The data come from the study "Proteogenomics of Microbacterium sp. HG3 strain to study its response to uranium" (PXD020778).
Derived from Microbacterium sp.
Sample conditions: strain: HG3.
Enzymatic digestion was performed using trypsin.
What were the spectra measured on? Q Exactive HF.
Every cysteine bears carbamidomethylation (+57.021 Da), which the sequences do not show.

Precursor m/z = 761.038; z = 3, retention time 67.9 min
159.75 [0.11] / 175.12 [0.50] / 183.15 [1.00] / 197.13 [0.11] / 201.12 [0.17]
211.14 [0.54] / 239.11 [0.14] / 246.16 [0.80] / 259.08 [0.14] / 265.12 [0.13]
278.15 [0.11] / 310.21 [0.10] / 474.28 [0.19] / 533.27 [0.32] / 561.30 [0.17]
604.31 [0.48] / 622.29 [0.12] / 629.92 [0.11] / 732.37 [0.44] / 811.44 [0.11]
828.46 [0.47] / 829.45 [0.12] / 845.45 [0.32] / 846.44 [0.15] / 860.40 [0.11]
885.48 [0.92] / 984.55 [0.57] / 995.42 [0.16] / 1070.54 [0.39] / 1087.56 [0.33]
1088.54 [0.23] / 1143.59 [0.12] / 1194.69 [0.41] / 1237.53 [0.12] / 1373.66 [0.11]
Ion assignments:
y2 246.16
y1 175.12
y6 604.31
y7 732.37
y8 845.45
y5 533.27
b8 995.42
b10 1237.53
Best candidate: YLNRDM(+15.99)ADLEAQLQAATDAR (90%)
Formula: C94H153N29O35S
Monoisotopic mass: 2280.0805 Da
Share of listed intensity explained: 30%
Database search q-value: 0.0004
Observed mass: 2280.092 Da
Order not fixed by the main ion series: Y1-D8, L9-E10, A11-Q12, A16-D18